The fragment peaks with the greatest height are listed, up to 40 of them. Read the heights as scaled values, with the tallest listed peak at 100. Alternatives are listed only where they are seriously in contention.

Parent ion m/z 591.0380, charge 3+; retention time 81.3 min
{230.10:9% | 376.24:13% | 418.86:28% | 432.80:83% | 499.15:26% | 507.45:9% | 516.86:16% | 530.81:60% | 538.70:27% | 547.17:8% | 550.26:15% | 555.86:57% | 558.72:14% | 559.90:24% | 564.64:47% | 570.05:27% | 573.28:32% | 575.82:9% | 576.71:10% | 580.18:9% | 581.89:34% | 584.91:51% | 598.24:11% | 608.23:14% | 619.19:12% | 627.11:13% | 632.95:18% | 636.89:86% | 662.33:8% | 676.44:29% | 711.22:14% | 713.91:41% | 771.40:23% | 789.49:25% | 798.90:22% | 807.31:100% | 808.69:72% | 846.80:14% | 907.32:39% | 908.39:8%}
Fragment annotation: 499.15 y5+, 598.24 y6+ +V, 632.95 y10++, 507.45 b2+ +[+229.1629]-NY, 432.80 b3++ +K[+229.1629], 530.81 b5++ +PV, 636.89 b7++ +IV, 713.91 b9++ +PG, 798.90 b11++ +LG, 676.44 b8-H2O++
Possible identities:
#1 [+229.1629]-NYK[+229.1629]PVIVPGLGR, probability 99%
PTMs: a TMT 6/10/11-plex tag on the N-terminus and a TMT 6/10/11-plex tag on K3 | Elemental formula: C77[13C]8H141N19[15N]2O19 | Monoisotopic mass: 1770.0922 Da | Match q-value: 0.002 | Organism: Mus musculus | Measured neutral mass: 1770.092 Da

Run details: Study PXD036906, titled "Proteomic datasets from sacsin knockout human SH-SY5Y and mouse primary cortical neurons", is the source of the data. Sample species: Mus musculus. Proteolysis was carried out with trypsin. The peptide ions were fragmented by CID. The fragment scans are low resolution (about ±0.5 m/z).